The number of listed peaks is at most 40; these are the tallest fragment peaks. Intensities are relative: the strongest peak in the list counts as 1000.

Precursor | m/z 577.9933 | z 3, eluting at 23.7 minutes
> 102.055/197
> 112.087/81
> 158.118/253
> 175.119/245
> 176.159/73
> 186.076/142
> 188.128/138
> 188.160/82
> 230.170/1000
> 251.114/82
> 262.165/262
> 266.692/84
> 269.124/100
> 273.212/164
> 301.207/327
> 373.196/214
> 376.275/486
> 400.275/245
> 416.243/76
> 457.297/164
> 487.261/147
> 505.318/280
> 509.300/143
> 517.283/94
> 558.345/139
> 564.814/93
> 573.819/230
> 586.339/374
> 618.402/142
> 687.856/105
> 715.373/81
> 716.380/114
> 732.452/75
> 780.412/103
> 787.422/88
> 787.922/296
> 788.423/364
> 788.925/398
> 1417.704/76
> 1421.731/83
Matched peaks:
m/z 376.275: y1
m/z 505.318: y2
m/z 618.402: y3
m/z 732.452: y4
m/z 509.300: y6 2+
m/z 573.819: y7 2+
m/z 716.380: y10 2+
m/z 301.207: b1
m/z 400.275: b2
m/z 457.297: b3
m/z 586.339: b4
m/z 564.814: y7-H2O 2+
m/z 273.212: a1
m/z 558.345: a4
m/z 102.055: imm(E)
m/z 112.087: imm(R-NH3)
m/z 230.170: cleaved tag
First choice: [+229.1629]-AVGEERENLEK[+229.1629]
How sure: 99%
PTMs: a TMT 6/10/11-plex tag on the N-terminus and a TMT 6/10/11-plex tag on K11; Monoisotopic mass: 1730.9569 Da; Bond coverage: 9 of 10; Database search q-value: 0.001; Neutral mass: 1730.958 Da; Order not shown by the fragments: R6-E7

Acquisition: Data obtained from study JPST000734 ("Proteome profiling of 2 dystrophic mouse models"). Organism: Mus musculus. The enzyme used for digestion was trypsin. How were the spectra acquired? On Q Exactive, using HCD.